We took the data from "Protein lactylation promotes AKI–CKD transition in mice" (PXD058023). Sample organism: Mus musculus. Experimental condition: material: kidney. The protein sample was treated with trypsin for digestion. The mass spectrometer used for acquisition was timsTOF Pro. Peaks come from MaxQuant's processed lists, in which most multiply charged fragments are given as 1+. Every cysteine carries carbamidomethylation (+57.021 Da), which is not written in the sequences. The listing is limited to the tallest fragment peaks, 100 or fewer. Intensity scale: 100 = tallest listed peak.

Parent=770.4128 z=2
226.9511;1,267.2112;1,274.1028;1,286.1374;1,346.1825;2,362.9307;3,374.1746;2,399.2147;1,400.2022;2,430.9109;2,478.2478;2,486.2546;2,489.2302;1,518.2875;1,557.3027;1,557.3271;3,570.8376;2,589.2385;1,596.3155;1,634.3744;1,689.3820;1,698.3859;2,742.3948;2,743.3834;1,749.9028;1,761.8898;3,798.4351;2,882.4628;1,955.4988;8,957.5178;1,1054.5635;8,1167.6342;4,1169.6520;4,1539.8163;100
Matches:
* SGEVLVNVK[hydroxyisobutyryl]EHSR (confidence 0.85)
Mods: hydroxyisobutyrylation on K9; Calculated mass: 1538.8053 Da; Error: +3.7 ppm; Bond coverage: 7 of 12; From protein: Eukaryotic translation initiation factor 3 subunit I (Eif3i, Q9QZD9); Protein positions: 177-189; Taxon: Mus musculus; Observed mass: 1538.811 Da
Annotated peaks: 274.1028 = b3; 286.1374 = int(GEV); 399.2147 = y3; 478.2478 = y7++; 486.2546 = b5; 689.3820 = y11-H2O++; 698.3859 = y11++; 742.3948 = y5; 761.8898 = precursor-NH3++; 798.4351 = b8; 955.4988 = y7; 1054.5635 = y8; 1167.6342 = y9; 1539.8163 = precursor